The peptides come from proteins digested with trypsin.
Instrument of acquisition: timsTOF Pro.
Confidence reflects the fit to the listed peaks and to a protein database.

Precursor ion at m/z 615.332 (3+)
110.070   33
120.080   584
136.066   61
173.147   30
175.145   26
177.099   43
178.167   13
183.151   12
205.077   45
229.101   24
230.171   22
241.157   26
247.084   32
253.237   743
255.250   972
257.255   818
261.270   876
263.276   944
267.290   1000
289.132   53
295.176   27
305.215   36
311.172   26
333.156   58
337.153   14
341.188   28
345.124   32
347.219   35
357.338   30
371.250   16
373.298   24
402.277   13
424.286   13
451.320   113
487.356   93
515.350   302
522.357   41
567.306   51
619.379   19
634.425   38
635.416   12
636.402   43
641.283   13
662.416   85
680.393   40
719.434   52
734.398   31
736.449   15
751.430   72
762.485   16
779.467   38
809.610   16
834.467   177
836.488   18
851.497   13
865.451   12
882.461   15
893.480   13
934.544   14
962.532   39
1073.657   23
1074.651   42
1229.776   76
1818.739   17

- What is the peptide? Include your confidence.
  (+304.21)-PLFGDQMDNAK(+304.21) - 99%

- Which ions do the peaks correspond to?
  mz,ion
120.080,imm. F
515.350,b2
834.467,b5
451.320,y1
487.356,a2
662.416,b3
751.430,y4
719.434,b4
636.402,y3
522.357,y2
962.532,b6
634.425,a3
305.215,whole tag
734.398,y4-NH3
619.379,y3-NH3
882.461,y5
865.451,y5-NH3

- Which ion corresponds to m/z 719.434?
  Peak m/z 719.434 -> b4: the first 4 residues (PLFG), charge 1+.

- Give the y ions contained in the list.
  y1, y2, y3, y4 and y5.